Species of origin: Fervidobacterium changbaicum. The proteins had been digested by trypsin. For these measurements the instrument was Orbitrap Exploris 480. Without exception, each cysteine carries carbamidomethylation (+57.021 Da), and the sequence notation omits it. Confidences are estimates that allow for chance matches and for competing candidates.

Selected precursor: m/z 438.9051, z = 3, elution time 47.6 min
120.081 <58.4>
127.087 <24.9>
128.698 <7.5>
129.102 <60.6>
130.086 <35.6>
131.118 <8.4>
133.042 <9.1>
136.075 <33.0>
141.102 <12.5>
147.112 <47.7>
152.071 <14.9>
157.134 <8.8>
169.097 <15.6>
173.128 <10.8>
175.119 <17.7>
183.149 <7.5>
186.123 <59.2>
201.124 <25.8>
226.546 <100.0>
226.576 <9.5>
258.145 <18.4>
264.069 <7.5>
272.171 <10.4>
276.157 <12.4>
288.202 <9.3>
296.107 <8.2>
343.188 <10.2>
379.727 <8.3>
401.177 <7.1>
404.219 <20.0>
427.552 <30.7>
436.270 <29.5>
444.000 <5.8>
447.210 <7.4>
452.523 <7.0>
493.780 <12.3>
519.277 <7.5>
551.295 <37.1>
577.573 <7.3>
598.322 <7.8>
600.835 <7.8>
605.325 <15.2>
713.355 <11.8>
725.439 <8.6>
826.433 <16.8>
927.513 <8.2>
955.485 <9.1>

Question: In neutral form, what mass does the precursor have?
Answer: 1313.693 Da, the result of (m/z minus 1.00728) times 3.

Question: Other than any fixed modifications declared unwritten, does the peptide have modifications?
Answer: No, nothing to report.

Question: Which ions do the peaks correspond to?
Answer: [(129.102, "y1-H2O"), (186.123, "a2"), (147.112, "y1"), (551.295, "y9(2+)"), (130.086, "y1-NH3"), (436.270, "y7(2+)"), (258.145, "y2-H2O"), (276.157, "y2"), (493.780, "y8(2+)"), (713.355, "b6"), (379.727, "y6(2+)"), (600.835, "y10(2+)")]

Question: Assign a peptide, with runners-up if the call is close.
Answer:
  NVDDIRNVIEK: 99%

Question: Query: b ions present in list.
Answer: b6.

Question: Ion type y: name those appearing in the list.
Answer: y1, y2, y6, y7, y8, y9 and y10.

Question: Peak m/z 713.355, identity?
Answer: m/z 713.355 is b6: the first 6 residues (NVDDIR), charge 1+.